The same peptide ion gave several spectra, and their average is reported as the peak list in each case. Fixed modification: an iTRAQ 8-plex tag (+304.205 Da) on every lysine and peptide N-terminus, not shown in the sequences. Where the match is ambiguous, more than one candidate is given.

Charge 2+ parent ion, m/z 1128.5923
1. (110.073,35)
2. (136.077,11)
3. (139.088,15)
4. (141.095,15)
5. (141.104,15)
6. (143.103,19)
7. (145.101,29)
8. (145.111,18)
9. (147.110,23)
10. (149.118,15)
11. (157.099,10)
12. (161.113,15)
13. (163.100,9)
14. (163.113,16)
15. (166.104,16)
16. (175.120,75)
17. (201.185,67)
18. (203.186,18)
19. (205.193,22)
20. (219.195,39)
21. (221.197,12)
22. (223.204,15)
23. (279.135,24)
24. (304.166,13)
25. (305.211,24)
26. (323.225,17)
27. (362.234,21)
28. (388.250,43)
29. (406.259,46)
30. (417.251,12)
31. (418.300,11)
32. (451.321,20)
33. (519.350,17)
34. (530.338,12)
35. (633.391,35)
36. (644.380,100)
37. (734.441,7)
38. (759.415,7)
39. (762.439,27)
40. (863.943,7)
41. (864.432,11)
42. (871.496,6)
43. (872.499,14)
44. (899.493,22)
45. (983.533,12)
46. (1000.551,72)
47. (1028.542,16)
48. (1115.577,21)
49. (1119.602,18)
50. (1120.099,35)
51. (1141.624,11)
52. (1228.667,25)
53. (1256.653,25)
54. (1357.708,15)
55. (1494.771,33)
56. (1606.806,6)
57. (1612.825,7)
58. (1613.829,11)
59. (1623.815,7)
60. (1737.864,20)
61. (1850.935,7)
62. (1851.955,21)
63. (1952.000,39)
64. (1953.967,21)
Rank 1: TLNEHELDQLDNIIER, probability 99%
Calculated monoisotopic mass: 2255.1700 Da
Matched intensity: 57%
Source protein: Fumarate and nitrate reduction regulatory protein (fnr, P0A9E5)
Protein's organism: Escherichia coli
Order taken from the database: none
Fragment annotation:
- y1, 175.120
- y2, 304.166
- y3, 417.251
- y4, 530.338
- y5, 644.380
- y6, 759.415
- y7, 872.499
- y8, 1000.551
- y9, 1115.577
- y10, 1228.667
- y11, 1357.708
- y12, 1494.771
- y13, 1623.815
- y14, 1737.864
- y15, 1850.935
- b1, 406.259
- b2, 519.350
- b3, 633.391
- b4, 762.439
- b5, 899.493
- b6, 1028.542
- b7, 1141.624
- b8, 1256.653
- b11, 1612.825
- b12 2+, 863.943
- y8-NH3, 983.533
- y13-NH3, 1606.806
- a4, 734.441
- a5, 871.496
- p-H2O 2+, 1119.602
- p-NH3 2+, 1120.099
- imm(H), 110.073
- cleaved tag, 305.211
- b12 2+ 13C, 864.432
- b11 13C, 1613.829

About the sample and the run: The origin of the sample is Escherichia coli. The experiment used HCD for fragmentation.